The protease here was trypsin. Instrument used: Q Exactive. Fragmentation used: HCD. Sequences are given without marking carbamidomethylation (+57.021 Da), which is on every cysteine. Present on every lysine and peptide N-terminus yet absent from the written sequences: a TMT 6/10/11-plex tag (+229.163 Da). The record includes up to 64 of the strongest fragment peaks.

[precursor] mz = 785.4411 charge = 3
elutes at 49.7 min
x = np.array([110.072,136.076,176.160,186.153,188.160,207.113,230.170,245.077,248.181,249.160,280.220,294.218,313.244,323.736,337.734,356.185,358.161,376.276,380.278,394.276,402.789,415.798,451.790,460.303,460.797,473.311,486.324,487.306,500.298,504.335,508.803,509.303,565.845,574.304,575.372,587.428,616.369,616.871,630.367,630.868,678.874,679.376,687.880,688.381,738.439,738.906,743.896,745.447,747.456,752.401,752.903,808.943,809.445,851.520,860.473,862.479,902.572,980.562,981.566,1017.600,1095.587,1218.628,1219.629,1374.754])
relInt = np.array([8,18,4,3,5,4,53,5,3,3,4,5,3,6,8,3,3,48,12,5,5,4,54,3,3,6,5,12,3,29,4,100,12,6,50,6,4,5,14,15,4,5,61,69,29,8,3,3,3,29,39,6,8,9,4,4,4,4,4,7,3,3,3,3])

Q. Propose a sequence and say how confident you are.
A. KSIDDLEDELYAQK
Certainty: high, 99%

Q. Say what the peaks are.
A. imm Y at 136.076, cleaved tag at 230.170, internal-ED at 245.077, b1^2+ at 294.218, b2^2+ at 337.734, internal-DLE at 358.161, y1 at 376.276, b3^2+ at 394.276, b4^2+ at 451.790, y2-H2O at 486.324, y2-NH3 at 487.306, b5-H2O^2+ at 500.298, y2 at 504.335, b5^2+ at 509.303, b6^2+ at 565.845, y3 at 575.372, b1 at 587.428, b7^2+ at 630.367, b7^2+ iso1 at 630.868, b8-H2O^2+ at 678.874, b8-H2O^2+ iso1 at 679.376, b8^2+ at 687.880, b8^2+ iso1 at 688.381, y4 at 738.439, b9^2+ at 752.401, b9^2+ iso1 at 752.903, b10^2+ at 808.943, b10^2+ iso1 at 809.445, y5 at 851.520, b4 at 902.572, y6 at 980.562, y6 iso1 at 981.566, b5 at 1017.600, y7 at 1095.587, b8 at 1374.754

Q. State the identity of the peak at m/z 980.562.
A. m/z: 980.562 | Ion: y6 | Description: the last 6 residues (ELYAQK), charge 1+

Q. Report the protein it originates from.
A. Tropomyosin alpha-1 chain (Tpm1, P58771), residues 251 to 264.

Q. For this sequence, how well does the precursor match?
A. m/z calculated: 785.4401. Resulting error: +1.2 ppm.